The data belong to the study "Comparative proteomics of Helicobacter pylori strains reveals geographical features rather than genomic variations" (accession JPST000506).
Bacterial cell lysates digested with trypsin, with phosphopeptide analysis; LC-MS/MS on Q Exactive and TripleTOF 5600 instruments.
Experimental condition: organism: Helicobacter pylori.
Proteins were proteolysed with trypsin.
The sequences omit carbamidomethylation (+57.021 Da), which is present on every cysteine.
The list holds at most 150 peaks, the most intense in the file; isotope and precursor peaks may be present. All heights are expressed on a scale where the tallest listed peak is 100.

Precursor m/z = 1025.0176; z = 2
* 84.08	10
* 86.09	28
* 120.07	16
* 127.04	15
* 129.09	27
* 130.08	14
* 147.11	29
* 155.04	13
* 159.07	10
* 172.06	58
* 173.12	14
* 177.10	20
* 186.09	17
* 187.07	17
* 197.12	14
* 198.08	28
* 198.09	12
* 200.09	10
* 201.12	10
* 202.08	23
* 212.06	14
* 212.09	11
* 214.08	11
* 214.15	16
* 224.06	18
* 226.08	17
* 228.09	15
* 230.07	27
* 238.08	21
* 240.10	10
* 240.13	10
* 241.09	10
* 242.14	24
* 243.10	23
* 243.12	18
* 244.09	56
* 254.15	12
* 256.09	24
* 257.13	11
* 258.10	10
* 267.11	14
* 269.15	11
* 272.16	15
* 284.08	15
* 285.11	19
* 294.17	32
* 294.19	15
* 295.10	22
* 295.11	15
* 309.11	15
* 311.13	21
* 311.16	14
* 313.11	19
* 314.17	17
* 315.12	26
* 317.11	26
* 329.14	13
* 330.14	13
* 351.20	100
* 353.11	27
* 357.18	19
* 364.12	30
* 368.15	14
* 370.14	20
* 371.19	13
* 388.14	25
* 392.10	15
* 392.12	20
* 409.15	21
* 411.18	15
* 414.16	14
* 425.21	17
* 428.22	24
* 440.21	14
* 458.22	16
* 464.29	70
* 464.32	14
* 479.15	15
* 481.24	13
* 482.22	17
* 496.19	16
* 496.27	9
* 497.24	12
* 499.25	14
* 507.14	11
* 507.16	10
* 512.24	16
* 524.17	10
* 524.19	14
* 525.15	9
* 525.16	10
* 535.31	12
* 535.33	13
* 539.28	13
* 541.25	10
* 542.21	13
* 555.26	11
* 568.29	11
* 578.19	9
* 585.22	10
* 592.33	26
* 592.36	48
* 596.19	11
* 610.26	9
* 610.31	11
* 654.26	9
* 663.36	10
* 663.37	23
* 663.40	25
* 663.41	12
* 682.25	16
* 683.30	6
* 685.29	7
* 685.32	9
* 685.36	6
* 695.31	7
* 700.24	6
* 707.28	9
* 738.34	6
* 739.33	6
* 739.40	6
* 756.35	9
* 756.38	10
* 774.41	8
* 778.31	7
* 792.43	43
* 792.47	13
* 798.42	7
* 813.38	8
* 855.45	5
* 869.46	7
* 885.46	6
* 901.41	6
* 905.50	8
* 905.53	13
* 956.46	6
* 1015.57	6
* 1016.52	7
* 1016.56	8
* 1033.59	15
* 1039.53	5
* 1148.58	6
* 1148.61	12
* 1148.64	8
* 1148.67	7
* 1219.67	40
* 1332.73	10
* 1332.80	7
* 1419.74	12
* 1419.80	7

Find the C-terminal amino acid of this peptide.
K, lysine.

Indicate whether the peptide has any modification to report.
No reportable modification.

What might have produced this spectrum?
GNASNDASLADQIEAGAIGFK
Confidence: confident, 99%

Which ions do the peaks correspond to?
immonium K-17 = 84.08, y1-17 = 130.08, b3-17 = 226.08, b3 = 243.10, ASL-18 internal = 254.15, ASL internal = 272.16, y2 = 294.17, b4-17 = 313.11, IEA internal = 314.17, ADQ internal = 315.12, SND internal = 317.11, b4 = 330.14, y3 = 351.20, DQI internal = 357.18, QIE internal = 371.19, ASND internal = 388.14, LADQ internal = 428.22, y4 = 464.29, y5 = 535.33, y6 = 592.33, y12(2+) = 610.31, y7 = 663.37, b8-17 = 700.24, y8-18 = 774.41, y8 = 792.43, b10 = 901.41, y9 = 905.53, y10-18 = 1015.57, prec-17(2+) = 1016.52, y10 = 1033.59, y11 = 1148.61, y12 = 1219.67, y13 = 1332.73, y14 = 1419.74

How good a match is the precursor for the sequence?
Error +19.3 ppm vs. calculated m/z 1024.9978.